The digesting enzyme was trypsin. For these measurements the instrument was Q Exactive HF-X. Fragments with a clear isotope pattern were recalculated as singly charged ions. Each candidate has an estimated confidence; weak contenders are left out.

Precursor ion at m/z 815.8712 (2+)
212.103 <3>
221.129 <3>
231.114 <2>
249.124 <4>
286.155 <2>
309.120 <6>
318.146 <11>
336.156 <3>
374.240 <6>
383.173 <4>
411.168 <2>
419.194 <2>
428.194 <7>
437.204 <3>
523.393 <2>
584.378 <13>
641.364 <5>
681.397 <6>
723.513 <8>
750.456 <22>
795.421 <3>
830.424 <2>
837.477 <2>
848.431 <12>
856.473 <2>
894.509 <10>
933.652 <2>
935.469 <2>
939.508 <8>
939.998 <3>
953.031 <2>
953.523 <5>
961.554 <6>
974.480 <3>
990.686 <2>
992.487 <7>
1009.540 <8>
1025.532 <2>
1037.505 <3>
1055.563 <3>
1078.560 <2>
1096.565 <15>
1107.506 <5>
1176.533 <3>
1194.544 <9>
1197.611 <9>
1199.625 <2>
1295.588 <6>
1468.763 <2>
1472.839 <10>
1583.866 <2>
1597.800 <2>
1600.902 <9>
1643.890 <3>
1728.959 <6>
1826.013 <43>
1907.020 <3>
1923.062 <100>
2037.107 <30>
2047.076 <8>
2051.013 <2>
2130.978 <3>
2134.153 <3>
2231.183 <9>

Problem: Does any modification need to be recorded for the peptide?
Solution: Yes. To report: phosphorylation on S10.

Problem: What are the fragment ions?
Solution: 318.146 b3-H2O | 336.156 b3 | 374.240 y4 | 419.194 b4-H2O | 437.204 b4 | 584.378 y6 | 750.456 y8-H3PO4 | 830.424 y8-H2O | 837.477 y9-H3PO4 | 848.431 y8 | 894.509 y10-H3PO4 | 935.469 y9 | 974.480 y10-H2O | 992.487 y10 | 1009.540 y11-H3PO4 | 1096.565 y12-H3PO4 | 1107.506 y11 | 1176.533 y12-H2O | 1194.544 y12 | 1197.611 y13-H3PO4 | 1295.588 y13

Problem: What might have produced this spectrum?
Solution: TSFTSDGSPS[+79.9663]PLGGIK (confident)

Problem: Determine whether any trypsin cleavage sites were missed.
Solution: Missed cleavages: none.

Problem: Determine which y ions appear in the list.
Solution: y4, y6, y8, y9, y10, y11, y12 and y13.